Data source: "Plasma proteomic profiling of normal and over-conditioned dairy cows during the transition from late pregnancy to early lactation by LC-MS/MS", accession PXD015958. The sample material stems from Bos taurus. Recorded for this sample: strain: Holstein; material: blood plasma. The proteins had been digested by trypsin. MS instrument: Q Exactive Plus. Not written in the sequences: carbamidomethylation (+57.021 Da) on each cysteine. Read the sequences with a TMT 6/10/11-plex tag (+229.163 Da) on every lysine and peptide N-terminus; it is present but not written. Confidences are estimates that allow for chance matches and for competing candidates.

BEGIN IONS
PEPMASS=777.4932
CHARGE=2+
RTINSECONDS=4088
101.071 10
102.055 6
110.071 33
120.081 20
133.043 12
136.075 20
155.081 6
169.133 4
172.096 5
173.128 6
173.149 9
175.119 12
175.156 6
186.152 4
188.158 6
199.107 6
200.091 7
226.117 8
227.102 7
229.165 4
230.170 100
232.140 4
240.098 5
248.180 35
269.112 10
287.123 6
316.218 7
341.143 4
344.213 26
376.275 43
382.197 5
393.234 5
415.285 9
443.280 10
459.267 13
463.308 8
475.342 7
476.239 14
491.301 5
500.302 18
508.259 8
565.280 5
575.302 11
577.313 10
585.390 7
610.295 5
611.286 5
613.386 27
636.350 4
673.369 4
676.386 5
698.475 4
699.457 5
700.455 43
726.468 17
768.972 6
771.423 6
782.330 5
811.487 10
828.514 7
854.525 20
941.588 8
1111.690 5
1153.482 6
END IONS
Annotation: 376.275: y1 +K, 475.342: y2 +V, 700.455: y5 +PGA, 828.514: y6 +Q, 941.588: y7 +I, 1111.690: y9 +GL, 344.213: b1 +N, 443.280: b2 +V, 500.302: b3 +G, 613.386: b4 +L, 726.468: b5 +I, 854.525: b6 +Q, 585.390: y4-H2O, 811.487: y6-NH3, 316.218: a1, 415.285: a2, 698.475: a5, 768.972: precursor-NH3²⁺, 226.117: int(PGA), 101.071: Imm-Q, 230.170: whole tag
Likeliest peptide: NVGLIQPGAVK (prob. 99%)
Calculated monoisotopic mass: 1552.9707 Da
Explained intensity: 52%
Bond coverage: 8 of 10
Species: Bos taurus
Neutral mass: 1552.972 Da
Specificity: one end was not made by the enzyme